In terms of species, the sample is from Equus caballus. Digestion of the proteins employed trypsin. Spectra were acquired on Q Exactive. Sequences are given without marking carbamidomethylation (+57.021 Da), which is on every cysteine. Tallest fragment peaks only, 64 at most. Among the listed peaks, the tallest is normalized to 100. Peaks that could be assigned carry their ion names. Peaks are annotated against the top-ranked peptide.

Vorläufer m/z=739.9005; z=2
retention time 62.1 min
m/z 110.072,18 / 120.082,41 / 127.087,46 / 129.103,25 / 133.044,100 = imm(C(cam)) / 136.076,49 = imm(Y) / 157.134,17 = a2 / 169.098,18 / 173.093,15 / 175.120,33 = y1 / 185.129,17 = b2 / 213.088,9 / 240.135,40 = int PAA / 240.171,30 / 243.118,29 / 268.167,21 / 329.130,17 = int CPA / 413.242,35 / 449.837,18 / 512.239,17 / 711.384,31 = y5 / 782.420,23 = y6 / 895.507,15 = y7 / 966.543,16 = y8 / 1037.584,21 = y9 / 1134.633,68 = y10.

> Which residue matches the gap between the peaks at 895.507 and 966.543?
That is a gap of 71.036, so it matches alanine (A) (residue mass 71.037).

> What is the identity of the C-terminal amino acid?
Arginine (R)

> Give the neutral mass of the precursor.
First m/z − 1.00728, then × 2: 1477.786 Da.

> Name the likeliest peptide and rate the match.
ALCPAALAPYYLR
Estimated probability: 0.99

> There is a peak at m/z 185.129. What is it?
The ion b2 accounts for m/z 185.129: the first 2 residues (AL), charge 1+.

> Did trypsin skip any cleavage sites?
None.

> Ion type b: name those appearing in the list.
b2.